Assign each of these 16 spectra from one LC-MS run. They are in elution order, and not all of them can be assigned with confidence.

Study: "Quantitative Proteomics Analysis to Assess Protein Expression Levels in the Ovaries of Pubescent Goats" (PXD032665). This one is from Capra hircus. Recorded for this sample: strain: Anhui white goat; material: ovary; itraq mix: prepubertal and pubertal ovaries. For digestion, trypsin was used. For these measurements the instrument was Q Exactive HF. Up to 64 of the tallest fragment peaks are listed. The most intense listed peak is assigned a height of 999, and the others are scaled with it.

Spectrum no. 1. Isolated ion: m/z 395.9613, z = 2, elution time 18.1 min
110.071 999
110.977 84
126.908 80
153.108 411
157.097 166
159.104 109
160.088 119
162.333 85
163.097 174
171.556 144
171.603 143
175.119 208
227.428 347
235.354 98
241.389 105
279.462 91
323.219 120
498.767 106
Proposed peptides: unidentified

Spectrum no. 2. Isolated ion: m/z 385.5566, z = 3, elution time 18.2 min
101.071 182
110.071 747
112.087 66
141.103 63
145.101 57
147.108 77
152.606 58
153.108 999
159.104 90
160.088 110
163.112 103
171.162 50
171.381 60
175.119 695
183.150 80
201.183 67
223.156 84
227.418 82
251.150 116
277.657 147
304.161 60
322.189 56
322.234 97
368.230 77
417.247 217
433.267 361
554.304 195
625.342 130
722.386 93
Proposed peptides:
1. (+304.21)-QPAHLER | 95%
PTMs: an iTRAQ 8-plex tag on the N-terminus; Chemical formula: C43[13C]7H83N16[15N]O14; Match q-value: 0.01
Peaks accounted for: imm(Q) (101.071); imm(H) (110.071); imm(R-NH3) (112.087); y1 (175.119); internal HL-CO (223.156); internal HL (251.150); y4^2 (277.657); y2 (304.161); internal AHL (322.189); y3 (417.247); b1 (433.267); y4 (554.304); y5 (625.342); y6 (722.386)

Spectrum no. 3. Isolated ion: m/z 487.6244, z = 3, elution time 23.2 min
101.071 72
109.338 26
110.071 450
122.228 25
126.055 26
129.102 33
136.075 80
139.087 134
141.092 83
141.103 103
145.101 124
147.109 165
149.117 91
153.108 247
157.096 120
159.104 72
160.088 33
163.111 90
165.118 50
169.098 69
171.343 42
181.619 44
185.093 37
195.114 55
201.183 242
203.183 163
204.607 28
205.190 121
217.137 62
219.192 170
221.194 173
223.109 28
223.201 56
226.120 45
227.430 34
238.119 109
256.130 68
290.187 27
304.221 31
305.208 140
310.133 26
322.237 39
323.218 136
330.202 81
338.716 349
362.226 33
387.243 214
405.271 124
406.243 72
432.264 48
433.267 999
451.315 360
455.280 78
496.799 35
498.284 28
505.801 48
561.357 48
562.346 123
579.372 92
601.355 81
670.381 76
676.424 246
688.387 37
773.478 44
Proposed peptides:
1. (+304.21)-QPASPPQK(+304.21) | 90%
PTMs: an iTRAQ 8-plex tag on the N-terminus and an iTRAQ 8-plex tag on K8; Chemical formula: C51[13C]14H109N17[15N]2O18; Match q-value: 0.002; From protein: MICOS complex subunit MIC60 (IMMT, A0A452G707); Position in protein: 182-189
Peaks accounted for: imm(Q) (101.071); internal PA-CO (141.103); internal SP-CO (157.096); internal PA (169.098); internal SP (185.093); y2^2 (290.187); whole tag (305.208); y3-NH3^2 (330.202); y3^2 (338.716); y4^2 (387.243); a1 (405.271); b1 (433.267); y1 (451.315); y7-H2O^2 (505.801); y2-NH3 (562.346); y2 (579.372); b3 (601.355); b4-H2O (670.381); y3 (676.424); b4 (688.387); y4 (773.478)

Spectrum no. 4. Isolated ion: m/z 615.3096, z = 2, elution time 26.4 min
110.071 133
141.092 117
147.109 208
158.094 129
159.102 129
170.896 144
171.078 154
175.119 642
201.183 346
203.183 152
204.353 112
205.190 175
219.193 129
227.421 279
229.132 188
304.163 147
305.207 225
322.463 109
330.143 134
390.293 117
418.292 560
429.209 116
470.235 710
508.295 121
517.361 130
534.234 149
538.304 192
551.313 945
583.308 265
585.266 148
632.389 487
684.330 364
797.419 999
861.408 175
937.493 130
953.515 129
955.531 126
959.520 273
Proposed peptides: no reliable match

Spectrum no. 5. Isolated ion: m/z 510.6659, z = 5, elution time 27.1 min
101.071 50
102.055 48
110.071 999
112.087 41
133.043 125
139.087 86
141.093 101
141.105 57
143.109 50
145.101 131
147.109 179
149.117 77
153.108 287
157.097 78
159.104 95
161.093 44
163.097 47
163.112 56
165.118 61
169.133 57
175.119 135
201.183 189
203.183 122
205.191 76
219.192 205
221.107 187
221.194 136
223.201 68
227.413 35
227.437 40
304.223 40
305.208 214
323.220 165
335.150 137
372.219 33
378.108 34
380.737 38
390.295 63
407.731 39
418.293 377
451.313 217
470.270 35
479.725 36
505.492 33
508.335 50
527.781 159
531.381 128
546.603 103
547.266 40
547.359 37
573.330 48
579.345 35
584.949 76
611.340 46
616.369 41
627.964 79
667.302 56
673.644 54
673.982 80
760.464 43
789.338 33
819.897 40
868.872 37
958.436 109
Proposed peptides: unknown

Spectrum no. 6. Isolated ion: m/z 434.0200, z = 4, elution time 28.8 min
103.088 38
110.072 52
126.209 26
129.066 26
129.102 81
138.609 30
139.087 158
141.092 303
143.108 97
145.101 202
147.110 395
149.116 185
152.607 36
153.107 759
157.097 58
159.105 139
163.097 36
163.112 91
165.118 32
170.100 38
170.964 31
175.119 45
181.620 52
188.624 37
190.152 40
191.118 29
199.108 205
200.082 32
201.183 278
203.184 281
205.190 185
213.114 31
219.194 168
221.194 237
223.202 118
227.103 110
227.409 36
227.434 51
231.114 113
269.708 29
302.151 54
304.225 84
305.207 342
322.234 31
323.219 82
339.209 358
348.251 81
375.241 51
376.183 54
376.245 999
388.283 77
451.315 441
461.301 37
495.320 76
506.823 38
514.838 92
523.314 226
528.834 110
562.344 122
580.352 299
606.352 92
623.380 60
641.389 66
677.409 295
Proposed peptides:
1. (+304.21)-AFTK(+304.21)PEK(+304.21) | 80%
2. something unlisted | 20%
Peaks accounted for: y3^2 (339.209); a1 (348.251); b1 (376.245); y1 (451.315); a2 (495.320); b2 (523.314); b4^2 (528.834); y2-H2O (562.344); y2 (580.352); b3-H2O (606.352); y3 (677.409)

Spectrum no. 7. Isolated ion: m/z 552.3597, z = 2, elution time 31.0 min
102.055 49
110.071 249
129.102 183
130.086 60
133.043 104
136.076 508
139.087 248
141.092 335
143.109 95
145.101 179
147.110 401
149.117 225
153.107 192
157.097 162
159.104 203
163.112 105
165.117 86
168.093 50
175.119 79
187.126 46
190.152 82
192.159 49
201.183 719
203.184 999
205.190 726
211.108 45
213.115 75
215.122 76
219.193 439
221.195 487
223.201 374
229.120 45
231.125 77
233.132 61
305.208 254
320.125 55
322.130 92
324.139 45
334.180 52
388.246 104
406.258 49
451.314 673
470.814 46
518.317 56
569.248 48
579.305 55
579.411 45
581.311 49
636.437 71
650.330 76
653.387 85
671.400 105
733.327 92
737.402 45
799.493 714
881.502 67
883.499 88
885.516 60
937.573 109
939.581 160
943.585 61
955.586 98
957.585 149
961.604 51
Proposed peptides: unassigned

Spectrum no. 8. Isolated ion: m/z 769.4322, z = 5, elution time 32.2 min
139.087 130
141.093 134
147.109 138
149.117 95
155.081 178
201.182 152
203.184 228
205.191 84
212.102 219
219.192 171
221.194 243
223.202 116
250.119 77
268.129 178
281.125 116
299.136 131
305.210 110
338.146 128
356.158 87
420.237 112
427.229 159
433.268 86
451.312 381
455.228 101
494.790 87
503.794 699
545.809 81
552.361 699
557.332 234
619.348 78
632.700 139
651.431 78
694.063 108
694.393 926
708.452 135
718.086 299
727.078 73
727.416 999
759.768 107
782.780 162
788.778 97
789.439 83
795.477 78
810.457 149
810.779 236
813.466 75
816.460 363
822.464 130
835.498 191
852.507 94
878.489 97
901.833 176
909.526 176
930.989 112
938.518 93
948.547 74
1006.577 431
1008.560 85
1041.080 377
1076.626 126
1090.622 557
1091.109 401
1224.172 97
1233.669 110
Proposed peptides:
1. (+304.21)-QNEK(+304.21)EK(+304.21)PEANVPSTVSSVPGGSGVTK(+304.21) | 99%
PTMs: an iTRAQ 8-plex tag on the N-terminus, an iTRAQ 8-plex tag on K4, an iTRAQ 8-plex tag on K6 and an iTRAQ 8-plex tag on K26; Chemical formula: C138[13C]28H280N44[15N]4O54; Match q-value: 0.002; From protein: p97Bcnt protein (p97bcnt, B6F238); Position in protein: 516-541
Peaks accounted for: internal PG (155.081); internal PGG (212.102); whole tag (305.210); b1 (433.268); y1 (451.312); y8-H2O^2 (494.790); y8^2 (503.794); y2 (552.361); b6^3 (557.332); b5^2 (619.348); b8^3 (632.700); y3 (651.431); b10^3 (694.393); y4 (708.452); b11^3 (727.416); b12^3 (759.768); b13^3 (788.778); y5 (795.477); b14^3 (822.464); b6^2 (835.498); y6 (852.507); y7 (909.526); b8^2 (948.547); y8 (1006.577); b10^2 (1041.080); b11^2 (1090.622); b14-H2O^2 (1224.172)

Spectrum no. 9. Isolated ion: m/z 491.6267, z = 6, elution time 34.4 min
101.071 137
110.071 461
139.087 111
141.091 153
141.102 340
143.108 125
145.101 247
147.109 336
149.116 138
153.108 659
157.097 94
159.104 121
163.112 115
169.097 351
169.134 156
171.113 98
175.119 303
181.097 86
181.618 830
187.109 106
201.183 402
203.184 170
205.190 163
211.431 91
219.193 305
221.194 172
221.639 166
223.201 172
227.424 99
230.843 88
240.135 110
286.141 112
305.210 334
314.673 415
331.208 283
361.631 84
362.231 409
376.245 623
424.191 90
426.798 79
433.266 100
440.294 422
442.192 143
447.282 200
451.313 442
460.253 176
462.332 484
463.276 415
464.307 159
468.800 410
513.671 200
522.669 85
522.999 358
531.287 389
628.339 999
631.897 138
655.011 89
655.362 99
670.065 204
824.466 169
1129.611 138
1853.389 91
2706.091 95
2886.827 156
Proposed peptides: no confident match

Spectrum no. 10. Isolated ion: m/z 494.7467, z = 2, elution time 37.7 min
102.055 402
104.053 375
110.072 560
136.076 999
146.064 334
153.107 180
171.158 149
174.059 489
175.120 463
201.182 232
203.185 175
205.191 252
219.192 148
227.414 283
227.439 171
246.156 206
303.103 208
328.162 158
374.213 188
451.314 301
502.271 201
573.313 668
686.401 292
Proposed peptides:
1. (+42.01)-MELAQQAR | 99%
PTMs: acetylation on the N-terminus; Chemical formula: C40H69N13O14S; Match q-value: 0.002
Peaks accounted for: imm(E) (102.055); imm(M) (104.053); a1 (146.064); b1 (174.059); y1 (175.120); y2 (246.156); b2 (303.103); internal AQQ (328.162); y3 (374.213); y4 (502.271); y5 (573.313); y6 (686.401)

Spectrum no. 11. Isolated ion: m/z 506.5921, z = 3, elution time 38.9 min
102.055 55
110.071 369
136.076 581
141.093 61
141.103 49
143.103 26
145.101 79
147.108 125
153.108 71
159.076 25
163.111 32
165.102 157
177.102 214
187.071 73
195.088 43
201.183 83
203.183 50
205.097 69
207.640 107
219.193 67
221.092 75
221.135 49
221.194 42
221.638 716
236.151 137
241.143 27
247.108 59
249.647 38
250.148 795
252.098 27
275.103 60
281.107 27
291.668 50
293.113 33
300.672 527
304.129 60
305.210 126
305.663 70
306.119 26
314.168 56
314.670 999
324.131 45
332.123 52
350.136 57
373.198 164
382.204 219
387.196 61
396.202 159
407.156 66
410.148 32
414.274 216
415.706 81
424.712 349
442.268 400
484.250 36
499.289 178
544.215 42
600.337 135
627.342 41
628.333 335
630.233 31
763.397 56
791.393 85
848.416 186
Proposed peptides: not identified

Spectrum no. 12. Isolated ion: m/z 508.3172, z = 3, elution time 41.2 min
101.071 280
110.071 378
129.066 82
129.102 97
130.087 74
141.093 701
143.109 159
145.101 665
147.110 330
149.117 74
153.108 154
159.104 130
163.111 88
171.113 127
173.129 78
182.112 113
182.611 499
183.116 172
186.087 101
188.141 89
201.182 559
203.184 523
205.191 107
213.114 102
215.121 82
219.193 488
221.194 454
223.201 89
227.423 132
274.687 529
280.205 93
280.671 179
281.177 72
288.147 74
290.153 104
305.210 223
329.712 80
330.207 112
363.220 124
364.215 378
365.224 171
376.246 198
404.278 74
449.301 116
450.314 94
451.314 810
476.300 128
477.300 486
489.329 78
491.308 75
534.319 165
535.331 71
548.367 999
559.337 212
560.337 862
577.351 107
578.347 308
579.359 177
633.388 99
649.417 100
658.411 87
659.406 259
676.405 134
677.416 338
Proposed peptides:
1. (+304.21)-VSSVPGLQK(+304.21) | 20%
2. (+304.21)-ASGRGLQPK(+304.21) as its M+1 isotope | 15%
3. something unlisted | 65%
The evidence is split between these peptides.
Peaks accounted for under the best match: imm(Q) (101.071); whole tag (305.210); b1 (404.278); y1 (451.314); b2 (491.308); y8^2 (560.337); b3 (578.347); a4 (649.417); b4-H2O (659.406); b4 (677.416)

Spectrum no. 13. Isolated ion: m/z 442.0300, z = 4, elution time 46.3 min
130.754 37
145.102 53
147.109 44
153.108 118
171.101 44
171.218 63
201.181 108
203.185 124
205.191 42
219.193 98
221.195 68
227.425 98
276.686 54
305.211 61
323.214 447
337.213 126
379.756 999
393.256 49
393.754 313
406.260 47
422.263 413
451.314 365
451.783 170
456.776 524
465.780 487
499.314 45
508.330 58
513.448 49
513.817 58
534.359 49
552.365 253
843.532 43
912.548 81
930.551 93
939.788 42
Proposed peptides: none found

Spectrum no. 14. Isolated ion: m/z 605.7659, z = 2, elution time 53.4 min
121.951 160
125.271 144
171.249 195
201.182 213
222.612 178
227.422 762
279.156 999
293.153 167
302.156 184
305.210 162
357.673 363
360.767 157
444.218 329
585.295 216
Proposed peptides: unassigned

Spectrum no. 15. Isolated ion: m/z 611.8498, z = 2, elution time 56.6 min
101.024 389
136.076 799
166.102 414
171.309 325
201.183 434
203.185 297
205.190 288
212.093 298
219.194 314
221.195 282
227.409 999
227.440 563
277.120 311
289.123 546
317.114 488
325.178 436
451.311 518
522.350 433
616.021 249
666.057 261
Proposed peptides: no confident match

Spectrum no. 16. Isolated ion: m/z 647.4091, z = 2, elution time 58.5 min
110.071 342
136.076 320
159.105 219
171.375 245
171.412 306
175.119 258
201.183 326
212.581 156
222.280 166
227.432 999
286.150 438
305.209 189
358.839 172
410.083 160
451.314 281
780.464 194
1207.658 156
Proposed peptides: not identified